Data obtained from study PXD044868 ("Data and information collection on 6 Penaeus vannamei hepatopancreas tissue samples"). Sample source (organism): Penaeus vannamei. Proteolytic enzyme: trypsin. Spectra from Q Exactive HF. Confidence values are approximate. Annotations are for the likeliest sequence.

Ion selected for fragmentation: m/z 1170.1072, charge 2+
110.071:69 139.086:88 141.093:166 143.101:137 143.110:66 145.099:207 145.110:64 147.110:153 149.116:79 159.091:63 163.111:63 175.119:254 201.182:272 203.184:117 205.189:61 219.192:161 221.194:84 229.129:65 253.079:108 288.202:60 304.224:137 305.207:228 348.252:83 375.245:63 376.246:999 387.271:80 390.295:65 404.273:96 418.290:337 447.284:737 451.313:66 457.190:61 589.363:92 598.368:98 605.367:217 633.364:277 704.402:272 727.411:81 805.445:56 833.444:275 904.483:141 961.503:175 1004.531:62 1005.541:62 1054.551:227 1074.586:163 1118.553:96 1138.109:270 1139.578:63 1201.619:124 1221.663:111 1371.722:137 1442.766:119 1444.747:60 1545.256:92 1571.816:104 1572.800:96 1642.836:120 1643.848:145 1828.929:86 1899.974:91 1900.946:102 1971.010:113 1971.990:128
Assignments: 175.119 y1 +R, 288.202 y2 +L, 1118.553 y9, 376.246 b1 +(itraq8)-A, 447.284 b2 +A, 633.364 b3 +W, 704.402 b4 +A, 833.444 b5 +E, 904.483 b6 +A, 961.503 b7 +G, 1074.586 b8 +L, 1221.663 b9 +F, 598.368 y5-CH4SO, 727.411 y6-CH4SO, 1054.551 y9-CH4SO, 1201.619 y10-CH4SO, 1371.722 y12-CH4SO, 1442.766 y13-CH4SO, 1642.836 y15-CH4SO, 1828.929 y16-CH4SO, 348.252 a1, 605.367 a3, 805.445 a5, 1138.109 parent-CH4SO 2+, 457.190 internal-PTEE, 159.091 imm(W), 1643.848 y15-CH4SO iso1
Likeliest peptide: (itraq8)-AAWAEAGLFPTEELM(ox)NLR
Posterior probability: 80%
Next best: (itraq8)-AAWAEAGLFP(ox)TEELMNLR, 15%
From protein: transketolase (C7M84_021151, A0A423SA92)
Organism: Penaeus vannamei
Neutral mass: 2338.200 Da